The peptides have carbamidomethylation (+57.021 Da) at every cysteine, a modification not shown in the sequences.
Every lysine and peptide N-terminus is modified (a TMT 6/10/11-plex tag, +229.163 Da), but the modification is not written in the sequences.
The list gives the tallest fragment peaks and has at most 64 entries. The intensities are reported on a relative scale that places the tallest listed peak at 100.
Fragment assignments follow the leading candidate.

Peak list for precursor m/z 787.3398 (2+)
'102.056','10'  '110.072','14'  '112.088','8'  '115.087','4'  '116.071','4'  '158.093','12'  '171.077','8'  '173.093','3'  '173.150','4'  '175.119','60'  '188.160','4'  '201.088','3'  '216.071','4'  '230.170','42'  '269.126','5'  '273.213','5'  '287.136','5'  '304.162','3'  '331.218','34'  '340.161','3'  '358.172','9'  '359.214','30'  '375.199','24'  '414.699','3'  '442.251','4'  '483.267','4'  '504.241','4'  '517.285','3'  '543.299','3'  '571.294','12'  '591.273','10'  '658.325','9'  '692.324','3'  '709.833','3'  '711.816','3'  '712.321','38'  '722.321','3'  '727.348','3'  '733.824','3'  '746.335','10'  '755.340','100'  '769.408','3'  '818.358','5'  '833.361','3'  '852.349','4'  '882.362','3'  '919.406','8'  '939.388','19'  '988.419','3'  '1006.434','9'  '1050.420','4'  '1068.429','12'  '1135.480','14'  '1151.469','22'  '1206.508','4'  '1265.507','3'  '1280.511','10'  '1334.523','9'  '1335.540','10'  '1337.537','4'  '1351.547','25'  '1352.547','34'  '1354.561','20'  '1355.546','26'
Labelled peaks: 102.056 (immonium E); 112.088 (immonium R-NH3); 158.093 (y1-NH3); 175.119 (y1); 230.170 (tag ion); 287.136 (y2-NH3); 304.162 (y2); 331.218 (a1); 358.172 (y3-NH3); 359.214 (b1); 375.199 (y3); 442.251 (b2-CH4SO); 504.241 (y4); 571.294 (b3-CH4SO); 591.273 (y5); 658.325 (b4-CH4SO); 692.324 (y6); 722.321 (b4); 755.340 (precursor-CH4SO^2); 818.358 (b5-CH4SO); 852.349 (y7); 882.362 (b5); 919.406 (b6-CH4SO); 939.388 (y8); 1006.434 (b7-CH4SO); 1050.420 (y9-H2O); 1068.429 (y9); 1135.480 (b8-CH4SO); 1151.469 (y10-CH4SO)
Top hit: EM(ox)ESCTSEAER
P(correct): 99%
Close rivals: none
Modified residues: oxidation on M2
Bond coverage: 10 of 10
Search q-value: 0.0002
Protein: Proline dehydrogenase 1, mitochondrial (Prodh, Q9WU79)
Taxon: Mus musculus
Neutral mass: 1572.665 Da
Residues whose order the peaks leave open: none

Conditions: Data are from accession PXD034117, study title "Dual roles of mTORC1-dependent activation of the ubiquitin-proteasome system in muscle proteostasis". Material from Mus musculus was analysed. Sample details: material: skeletal muscle. Proteins were digested with trypsin. Measurements were performed with Q Exactive HF as the instrument.